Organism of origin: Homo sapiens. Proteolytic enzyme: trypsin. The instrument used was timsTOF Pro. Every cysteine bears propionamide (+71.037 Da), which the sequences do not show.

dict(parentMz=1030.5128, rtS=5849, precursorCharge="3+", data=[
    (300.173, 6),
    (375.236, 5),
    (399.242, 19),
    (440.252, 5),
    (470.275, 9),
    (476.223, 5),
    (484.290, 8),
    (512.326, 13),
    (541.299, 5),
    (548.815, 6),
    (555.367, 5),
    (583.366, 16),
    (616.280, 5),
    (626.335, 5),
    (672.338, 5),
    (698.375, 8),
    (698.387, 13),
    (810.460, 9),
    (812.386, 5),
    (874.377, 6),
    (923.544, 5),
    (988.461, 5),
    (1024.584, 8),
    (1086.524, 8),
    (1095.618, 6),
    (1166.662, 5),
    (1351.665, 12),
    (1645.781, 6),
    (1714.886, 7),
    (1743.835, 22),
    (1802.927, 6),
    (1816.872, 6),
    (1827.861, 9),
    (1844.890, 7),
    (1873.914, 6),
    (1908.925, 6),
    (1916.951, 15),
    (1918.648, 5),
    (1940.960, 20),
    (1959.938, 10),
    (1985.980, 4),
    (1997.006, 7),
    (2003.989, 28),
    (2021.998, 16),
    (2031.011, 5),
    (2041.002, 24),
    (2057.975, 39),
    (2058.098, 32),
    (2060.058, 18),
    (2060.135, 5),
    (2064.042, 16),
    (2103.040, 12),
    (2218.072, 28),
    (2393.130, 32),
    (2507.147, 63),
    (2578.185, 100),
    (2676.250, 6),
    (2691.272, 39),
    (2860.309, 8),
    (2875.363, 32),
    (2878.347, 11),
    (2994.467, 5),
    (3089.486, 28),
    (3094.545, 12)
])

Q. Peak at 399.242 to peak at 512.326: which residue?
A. For a gap of 113.084, the match is leucine or isoleucine (L/I), with residue mass 113.084.

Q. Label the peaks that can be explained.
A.
y3 +SLR: 375.236
y5 +NH: 626.335
y7 +LA: 810.460
y8 +L: 923.544
y9 +T: 1024.584
y10 +A: 1095.618
y11 +A: 1166.662
y16: 1714.886
y18 +DS: 1916.951
y19 +S: 2003.989
y20 +V: 2103.040
y21 +D: 2218.072
y23 +DC: 2507.147
y25 +LA: 2691.272
b3 +VLW: 399.242
b4 +L: 512.326
b5 +A: 583.366
b6 +D: 698.387
b9 +CDV: 1086.524
b22: 2393.130
b24 +AN: 2578.185
y19-H2O: 1985.980
y26-NH3: 2860.309
a5: 555.367
precursor: 3089.486
internal LW: 300.173
internal LWLA: 484.290

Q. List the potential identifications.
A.
  VLWLADCDVSDSSCSSLAATLLANHSLR - confident

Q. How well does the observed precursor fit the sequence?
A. The computed m/z is 1030.5059; the error is therefore +6.7 ppm.

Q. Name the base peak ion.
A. The ion at m/z 2578.185 is b24, corresponding to the first 24 residues (VLWLADCDVSDSSCSSLAATLLAN), charge 1+.

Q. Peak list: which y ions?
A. y3, y5, y7, y8, y9, y10, y11, y16, y18, y19, y20, y21, y23 and y25.

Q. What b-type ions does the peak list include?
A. b3, b4, b5, b6, b9, b22 and b24.